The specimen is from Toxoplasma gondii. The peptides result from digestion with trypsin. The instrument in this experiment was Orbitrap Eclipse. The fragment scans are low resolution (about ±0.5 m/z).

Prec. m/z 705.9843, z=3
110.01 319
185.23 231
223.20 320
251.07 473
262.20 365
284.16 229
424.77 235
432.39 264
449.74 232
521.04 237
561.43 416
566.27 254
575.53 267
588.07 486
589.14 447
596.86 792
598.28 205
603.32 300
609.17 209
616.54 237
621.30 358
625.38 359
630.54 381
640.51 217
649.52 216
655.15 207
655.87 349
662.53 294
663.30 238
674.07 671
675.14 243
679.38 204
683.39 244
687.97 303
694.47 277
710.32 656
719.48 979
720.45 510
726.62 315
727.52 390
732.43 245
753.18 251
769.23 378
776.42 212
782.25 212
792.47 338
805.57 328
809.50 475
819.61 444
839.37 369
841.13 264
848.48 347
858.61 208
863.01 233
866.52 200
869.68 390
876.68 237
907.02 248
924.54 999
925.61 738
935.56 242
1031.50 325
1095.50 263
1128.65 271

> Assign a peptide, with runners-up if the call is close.
* HLAEDSGVDPDNM(+15.99)GTWISR: 99%

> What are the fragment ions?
{"223.20": "a2", "262.20": "y2", "561.43": "y4", "566.27": "b5", "596.86": "y10 2+", "662.53": "y5", "710.32": "b7", "719.48": "y6", "720.45": "y6 M+1", "732.43": "y13 2+", "809.50": "b8", "866.52": "y7", "924.54": "b9", "925.61": "b9 M+1", "1095.50": "y9"}

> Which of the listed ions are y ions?
y2, y4, y5, y6, y7, y9, y10 and y13.

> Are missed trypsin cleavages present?
Zero.

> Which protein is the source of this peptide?
Apicomplexan specific, related protein (TGME49_219500, S8FZF3), residues 319 to 337.

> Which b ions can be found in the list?
b5, b7, b8 and b9.